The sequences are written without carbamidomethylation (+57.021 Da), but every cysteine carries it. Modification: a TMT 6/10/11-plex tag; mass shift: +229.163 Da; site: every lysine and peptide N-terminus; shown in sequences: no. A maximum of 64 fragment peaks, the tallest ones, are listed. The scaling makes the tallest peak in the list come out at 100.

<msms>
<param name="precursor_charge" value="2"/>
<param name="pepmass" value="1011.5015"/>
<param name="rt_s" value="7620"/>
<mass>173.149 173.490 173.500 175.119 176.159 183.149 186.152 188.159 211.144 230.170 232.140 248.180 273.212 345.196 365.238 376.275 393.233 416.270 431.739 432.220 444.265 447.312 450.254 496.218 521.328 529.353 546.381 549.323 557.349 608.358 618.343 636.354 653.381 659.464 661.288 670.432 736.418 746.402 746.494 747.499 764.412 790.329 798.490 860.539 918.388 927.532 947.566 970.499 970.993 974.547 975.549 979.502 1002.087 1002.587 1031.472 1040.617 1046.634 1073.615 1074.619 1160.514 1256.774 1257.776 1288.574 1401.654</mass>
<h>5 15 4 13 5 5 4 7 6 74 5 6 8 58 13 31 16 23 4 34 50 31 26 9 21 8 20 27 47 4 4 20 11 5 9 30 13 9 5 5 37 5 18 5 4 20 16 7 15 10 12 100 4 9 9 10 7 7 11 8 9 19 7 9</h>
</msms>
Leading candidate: DVILQELQENDSSM(ox)R
Conf.: confident
Modifications: oxidation on M14 | Molecular formula: C80[13C]4H141N22[15N]O32S | Precursor mass error: -2.7 ppm | Matched intensity: 52% | Backbone bonds with an ion: 9 of 14 | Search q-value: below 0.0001 | Source protein: Cytochrome b-c1 complex subunit 1, mitochondrial (UQCRC1, A0A4X1T0P2) | Protein positions: 174-188 | Residues whose order the peaks leave open: Q8-D11, S12-M14
Fragment matches: 979.502 prec-CH4SO++ | 230.170 intact tag | 345.196 b1+ | 444.265 b2+ | 557.349 b3+ | 432.220 y4-CH4SO+ | 670.432 b4+ | 416.270 a2+ | 927.532 b6+ | 798.490 b5+ | 175.119 y1+ | 1040.617 b7+ | 1401.654 y12-CH4SO+ | 496.218 y4+ | 661.288 y6-CH4SO+ | 1031.472 y9-CH4SO+ | 529.353 a3+ | 1160.514 y10-CH4SO+ | 1288.574 y11-CH4SO+ | 790.329 y7-CH4SO+ | 918.388 y8-CH4SO+
Further peaks fit a co-eluting peptide: YGVSQPLVSNSIVAK [z=2] - 376.275 y1+ | 447.312 y2+ | 450.254 b2+ | 546.381 y3+ | 549.323 b3+ | 636.354 b4+ | 659.464 y4+ | 746.494 y5+ | 764.412 b5+ | 860.539 y6+ | 947.566 y7+ | 974.547 b7+ | 1046.634 y8+ | 1073.615 b8+ | 1256.774 y10+

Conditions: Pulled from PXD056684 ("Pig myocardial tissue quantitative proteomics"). The biological material was derived from Sus scrofa domesticus. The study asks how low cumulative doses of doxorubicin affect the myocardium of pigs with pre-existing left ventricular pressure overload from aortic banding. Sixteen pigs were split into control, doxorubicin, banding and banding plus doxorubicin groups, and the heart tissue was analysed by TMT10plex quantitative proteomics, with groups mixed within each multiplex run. Conditions of this sample: strain: Large White; material: myocardial tissue. The protease used was trypsin. How were the spectra acquired? On Orbitrap Fusion, using HCD.